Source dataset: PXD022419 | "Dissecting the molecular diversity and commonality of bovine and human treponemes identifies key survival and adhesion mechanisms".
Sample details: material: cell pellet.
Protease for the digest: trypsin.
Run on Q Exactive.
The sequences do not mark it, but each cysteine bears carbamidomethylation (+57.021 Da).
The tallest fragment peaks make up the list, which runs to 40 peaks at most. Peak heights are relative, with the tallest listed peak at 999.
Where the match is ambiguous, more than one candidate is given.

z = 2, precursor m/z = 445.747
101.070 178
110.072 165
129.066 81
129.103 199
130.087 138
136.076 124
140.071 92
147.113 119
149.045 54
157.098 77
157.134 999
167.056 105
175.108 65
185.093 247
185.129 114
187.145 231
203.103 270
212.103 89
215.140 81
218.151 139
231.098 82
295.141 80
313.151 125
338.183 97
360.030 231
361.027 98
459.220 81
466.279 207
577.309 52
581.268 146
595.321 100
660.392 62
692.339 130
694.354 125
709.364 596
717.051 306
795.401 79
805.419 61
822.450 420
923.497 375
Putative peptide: TETILDAK (good, 90%)
Modified residues: none
Formula: C38H67N9O15
Theoretical neutral mass: 889.4757 Da
Share of listed intensity explained: 14%
Backbone bonds with an ion: 3 of 7
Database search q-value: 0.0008
Protein match: Aminohydrolase SsnA (ssnA, A0A0B7GW06)
Measured neutral mass: 889.479 Da
Residues whose order the peaks leave open: T1-E2, T3-D6
Marked peaks: 147.113: y1, 218.151: y2, 660.392: y6, 231.098: b2, 129.103: y1-H2O, 130.087: y1-NH3, 203.103: a2
Apparently also in the isolation window: AIGATTLNEYRK (3+), giving 185.129: b2, 466.279: y3, 595.321: y4, 709.364: y5, 822.450: y6, 923.497: y7